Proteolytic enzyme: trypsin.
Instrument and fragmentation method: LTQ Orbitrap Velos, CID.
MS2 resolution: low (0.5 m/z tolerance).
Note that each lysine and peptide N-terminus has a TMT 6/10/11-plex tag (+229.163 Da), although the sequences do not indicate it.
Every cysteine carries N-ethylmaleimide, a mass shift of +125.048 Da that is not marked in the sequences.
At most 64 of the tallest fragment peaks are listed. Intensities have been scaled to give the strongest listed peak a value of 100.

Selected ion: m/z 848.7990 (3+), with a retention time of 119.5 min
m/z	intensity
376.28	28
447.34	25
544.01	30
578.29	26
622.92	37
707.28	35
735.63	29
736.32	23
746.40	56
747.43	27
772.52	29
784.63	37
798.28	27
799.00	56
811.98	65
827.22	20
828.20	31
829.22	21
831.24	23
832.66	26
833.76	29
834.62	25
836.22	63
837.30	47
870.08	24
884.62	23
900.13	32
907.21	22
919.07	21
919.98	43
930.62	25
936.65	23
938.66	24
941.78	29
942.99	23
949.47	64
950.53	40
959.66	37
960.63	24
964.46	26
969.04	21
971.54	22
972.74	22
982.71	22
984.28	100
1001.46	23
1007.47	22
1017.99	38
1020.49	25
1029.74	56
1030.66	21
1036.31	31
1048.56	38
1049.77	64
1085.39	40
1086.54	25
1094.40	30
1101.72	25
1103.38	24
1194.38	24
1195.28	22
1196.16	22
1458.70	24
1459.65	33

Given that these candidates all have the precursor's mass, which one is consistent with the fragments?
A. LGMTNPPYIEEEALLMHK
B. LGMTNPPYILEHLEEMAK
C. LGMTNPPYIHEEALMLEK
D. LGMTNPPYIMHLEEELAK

Selected: B, LGMTNPPYILEHLEEMAK. Matched b and y ions stand at 9 for A, 19 for B, 9 for C and 10 for D.

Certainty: 99%
Marked peaks: 376.28 is y1; 447.34 is y2; 544.01 is y7++; 578.29 is y3; 707.28 is y4; 746.40 is b5; 747.43 is b5 isotope; 798.28 is b12++; 836.22 is y5; 900.13 is y13++; 919.98 is b14++; 949.47 is y6; 950.53 is y6 isotope; 984.28 is b15++; 1007.47 is y15++; 1049.77 is b16++; 1101.72 is y17++; 1103.38 is b8; 1458.70 is b11